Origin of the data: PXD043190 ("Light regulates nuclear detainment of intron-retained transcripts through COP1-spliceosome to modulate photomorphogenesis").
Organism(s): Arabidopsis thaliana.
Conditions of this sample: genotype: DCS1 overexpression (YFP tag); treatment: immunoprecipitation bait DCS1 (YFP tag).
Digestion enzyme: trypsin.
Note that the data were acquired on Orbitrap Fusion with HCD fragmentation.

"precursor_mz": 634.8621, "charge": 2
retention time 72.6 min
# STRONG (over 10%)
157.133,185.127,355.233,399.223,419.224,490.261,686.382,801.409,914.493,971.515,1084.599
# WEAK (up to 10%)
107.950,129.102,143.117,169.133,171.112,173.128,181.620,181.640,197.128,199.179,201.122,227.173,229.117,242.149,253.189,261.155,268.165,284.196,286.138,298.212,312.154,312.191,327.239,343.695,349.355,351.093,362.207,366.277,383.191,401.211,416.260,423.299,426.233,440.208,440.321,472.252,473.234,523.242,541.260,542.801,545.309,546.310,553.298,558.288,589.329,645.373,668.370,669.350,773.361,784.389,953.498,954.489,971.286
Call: ALIGIDPVAGTNK
Chance of being right: 0.99
PTMs: none | Elemental formula: C56H97N15O18 | Calculated monoisotopic mass: 1267.7136 Da | Precursor error: -3.1 ppm | Matched intensity: 88% | Bonds covered: 10 of 12 | Order taken from the database: A1-L2, N12-K13
What each peak is: 261.155 [y2 +NK], 362.207 [y3 +T], 419.224 [y4 +G], 490.261 [y5 +A], 589.329 [y6 +V], 686.382 [y7 +P], 343.695 [y7(2+)], 801.409 [y8 +D], 401.211 [y8(2+)], 914.493 [y9 +I], 971.515 [y10 +G], 1084.599 [y11 +I], 542.801 [y11(2+)], 185.127 [b2 +AL], 298.212 [b3 +I], 355.233 [b4 +G], 129.102 [y1-H2O], 472.252 [y5-H2O], 473.234 [y5-NH3], 668.370 [y7-H2O], 669.350 [y7-NH3], 784.389 [y8-NH3], 953.498 [y10-H2O], 954.489 [y10-NH3], 157.133 [a2], 327.239 [a4], 143.117 [internal-IG-CO], 169.133 [internal-PV-CO], 171.112 [internal-IG], 197.128 [internal-PV], 199.179 [internal-LI-CO], 201.122 [internal-ID-CO], 227.173 [internal-LI], 229.117 [internal-ID], 268.165 [internal-PVA], 284.196 [internal-LIG], 286.138 [internal-GID], 312.154 [internal-DPV], 383.191 [internal-GIDP], 399.223 [internal-IGID], 426.233 [internal-PVAGT]